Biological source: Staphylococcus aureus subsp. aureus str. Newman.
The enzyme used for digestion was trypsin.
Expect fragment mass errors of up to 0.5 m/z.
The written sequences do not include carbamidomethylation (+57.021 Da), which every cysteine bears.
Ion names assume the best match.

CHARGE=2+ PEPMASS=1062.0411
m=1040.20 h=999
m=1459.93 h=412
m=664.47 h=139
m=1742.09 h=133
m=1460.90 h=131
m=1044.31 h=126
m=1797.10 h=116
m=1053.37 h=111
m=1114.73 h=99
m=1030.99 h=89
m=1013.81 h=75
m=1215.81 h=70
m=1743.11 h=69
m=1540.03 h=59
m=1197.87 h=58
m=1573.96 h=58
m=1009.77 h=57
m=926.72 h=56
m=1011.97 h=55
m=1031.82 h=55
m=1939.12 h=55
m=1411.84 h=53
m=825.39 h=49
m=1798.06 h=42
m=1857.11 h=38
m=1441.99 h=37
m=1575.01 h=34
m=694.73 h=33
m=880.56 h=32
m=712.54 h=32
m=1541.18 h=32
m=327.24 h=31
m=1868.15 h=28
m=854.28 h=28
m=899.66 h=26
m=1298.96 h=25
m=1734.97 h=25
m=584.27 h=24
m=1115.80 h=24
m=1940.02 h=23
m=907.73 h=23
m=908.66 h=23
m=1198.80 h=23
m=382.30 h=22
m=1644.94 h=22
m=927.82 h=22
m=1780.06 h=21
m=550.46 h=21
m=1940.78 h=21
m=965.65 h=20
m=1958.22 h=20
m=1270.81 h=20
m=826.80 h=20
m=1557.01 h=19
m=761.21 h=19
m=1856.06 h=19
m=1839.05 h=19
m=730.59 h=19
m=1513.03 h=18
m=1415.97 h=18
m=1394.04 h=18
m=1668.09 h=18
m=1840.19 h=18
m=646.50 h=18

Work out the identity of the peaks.
m/z 327.24: y3
m/z 382.30: b3
m/z 550.46: b5
m/z 646.50: b6-H2O
m/z 664.47: b6
m/z 712.54: y6
m/z 880.56: a8
m/z 926.72: y8
m/z 927.82: y8 isotope
m/z 1009.77: b9
m/z 1013.81: y9
m/z 1053.37: prec-H2O++
m/z 1114.73: y10
m/z 1115.80: y10 isotope
m/z 1215.81: y11
m/z 1298.96: b12
m/z 1411.84: b13
m/z 1441.99: y13-H2O
m/z 1459.93: y13
m/z 1460.90: y13 isotope
m/z 1540.03: b14
m/z 1541.18: b14 isotope
m/z 1573.96: y14
m/z 1575.01: y14 isotope
m/z 1644.94: y15
m/z 1668.09: b15
m/z 1742.09: y16
m/z 1743.11: y16 isotope
m/z 1780.06: b16-NH3
m/z 1797.10: b16
m/z 1798.06: b16 isotope
m/z 1839.05: y17-NH3
m/z 1856.06: y17
m/z 1868.15: b17
m/z 1939.12: b18
m/z 1940.02: b18 isotope

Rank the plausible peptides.
TR(+10)NPANPFTTSTLQQEAAR(+10) - very high, 99%

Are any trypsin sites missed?
Missed sites: 0.

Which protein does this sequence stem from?
DNA topoisomerase 1 (topA, Q06AK7), residues 247 to 265 (not unique: other genes encoding it, 2).